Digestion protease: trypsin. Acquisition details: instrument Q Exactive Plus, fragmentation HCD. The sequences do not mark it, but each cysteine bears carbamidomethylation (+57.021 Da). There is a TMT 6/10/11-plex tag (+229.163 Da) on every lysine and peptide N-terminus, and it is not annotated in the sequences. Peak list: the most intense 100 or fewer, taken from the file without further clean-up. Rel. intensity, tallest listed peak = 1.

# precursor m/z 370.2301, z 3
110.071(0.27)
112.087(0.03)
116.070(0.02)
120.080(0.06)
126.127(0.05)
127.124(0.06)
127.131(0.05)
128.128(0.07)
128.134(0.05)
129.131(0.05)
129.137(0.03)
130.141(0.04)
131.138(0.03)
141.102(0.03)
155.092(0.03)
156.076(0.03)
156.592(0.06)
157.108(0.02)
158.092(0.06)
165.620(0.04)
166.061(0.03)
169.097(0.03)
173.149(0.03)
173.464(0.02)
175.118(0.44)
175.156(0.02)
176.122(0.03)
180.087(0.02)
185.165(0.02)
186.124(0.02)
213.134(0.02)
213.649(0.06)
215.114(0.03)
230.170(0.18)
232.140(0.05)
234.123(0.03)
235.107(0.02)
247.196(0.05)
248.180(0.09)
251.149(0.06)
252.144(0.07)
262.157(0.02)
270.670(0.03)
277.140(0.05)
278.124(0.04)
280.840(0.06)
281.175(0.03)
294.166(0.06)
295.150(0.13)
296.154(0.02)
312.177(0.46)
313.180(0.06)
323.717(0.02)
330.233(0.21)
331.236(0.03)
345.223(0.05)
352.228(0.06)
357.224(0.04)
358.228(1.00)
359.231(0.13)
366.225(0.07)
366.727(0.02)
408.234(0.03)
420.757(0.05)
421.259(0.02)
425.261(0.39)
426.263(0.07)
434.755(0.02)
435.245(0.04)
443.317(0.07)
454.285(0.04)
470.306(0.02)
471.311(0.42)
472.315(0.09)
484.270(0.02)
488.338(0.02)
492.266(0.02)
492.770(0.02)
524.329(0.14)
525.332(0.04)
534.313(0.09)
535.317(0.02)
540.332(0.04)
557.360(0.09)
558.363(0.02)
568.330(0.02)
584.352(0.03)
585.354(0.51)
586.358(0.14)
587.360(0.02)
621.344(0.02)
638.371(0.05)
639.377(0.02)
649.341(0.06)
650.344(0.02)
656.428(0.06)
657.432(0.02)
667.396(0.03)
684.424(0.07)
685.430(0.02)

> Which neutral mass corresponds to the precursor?
M = (m/z − 1.00728) × 3 = 1107.668 Da.

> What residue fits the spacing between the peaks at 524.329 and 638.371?
The observed gap, 114.042, agrees with the residue mass of asparagine (N), 114.043.

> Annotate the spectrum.
358.228 -> b1, 585.354 -> b3, 312.177 -> y2, 175.118 -> y1, 471.311 -> b2, 425.261 -> y3, 110.071 -> H immonium, 330.233 -> a1, 230.170 -> intact tag, 524.329 -> y4, 586.358 -> b3 13C, 359.231 -> b1 13C, 295.150 -> y2-NH3, 557.360 -> a3, 472.315 -> b2 13C, 426.263 -> y3 13C, 443.317 -> a2, 684.424 -> b4, 128.128 -> reporter, 158.092 -> y1-NH3, 294.166 -> y2-H2O, 251.149 -> int(IH), 313.180 -> y2 13C, 127.124 -> reporter, 656.428 -> a4, 156.592 -> y2++, 129.131 -> reporter, 127.131 -> reporter, 128.134 -> reporter, 126.127 -> reporter, 638.371 -> y5, 454.285 -> b2-NH3, 525.332 -> y4 13C, 130.141 -> reporter, 129.137 -> reporter, 408.234 -> y3-NH3, 131.138 -> reporter, 667.396 -> b4-NH3, 331.236 -> a1 13C, 176.122 -> y1 13C, 112.087 -> R-NH3 immonium, 157.108 -> y1-H2O, 685.430 -> b4 13C, 621.344 -> y5-NH3, 213.134 -> y3++, 587.360 -> b3 13C2, 568.330 -> b3-NH3, 558.363 -> a3 13C, 296.154 -> y2-NH3 13C, 639.377 -> y5 13C, 657.432 -> a4 13C

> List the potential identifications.
QLNVIHR
How sure: 0.99
Other candidates: none